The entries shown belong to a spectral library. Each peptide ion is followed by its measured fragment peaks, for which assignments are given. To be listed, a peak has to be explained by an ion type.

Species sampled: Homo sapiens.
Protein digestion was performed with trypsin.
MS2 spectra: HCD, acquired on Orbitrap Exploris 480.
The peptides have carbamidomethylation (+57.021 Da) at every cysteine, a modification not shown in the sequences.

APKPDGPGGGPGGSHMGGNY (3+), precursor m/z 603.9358
110.071[7] <H immonium>
127.086[5] <int GP-CO>
136.075[100] <Y immonium>
141.102[10] <a2>
155.081[4] <int GP>
169.097[13] <b2>
182.081[27] <y1>
226.154[17] <int PK>
279.097[4] <y2-NH3>
296.123[4] <y2>
297.191[10] <b3>
360.683[4] <b8++>
389.197[4] <b9++>
417.708[8] <b10++>
480.187[5] <y10-NH3++>
488.700[30] <y10++>
509.272[6] <b5>
541.205[5] <y5>
566.290[15] <b6>
597.930[4] <p-H2O+++>
635.299[8] <b15++>
700.820[8] <b16++>
720.365[7] <b8>
757.312[7] <y17++>
757.833[8] <b18++>
777.384[12] <b9>
806.349[6] <b19-NH3++>
814.861[24] <b19++>
821.354[5] <y18++>
822.317[10] <y8>
834.412[33] <b10>
862.320[5] <y9-NH3>
869.885[4] <y19++>
879.338[18] <y9>
976.392[19] <y10>
1147.462[5] <y13>
Chance of being right: 99%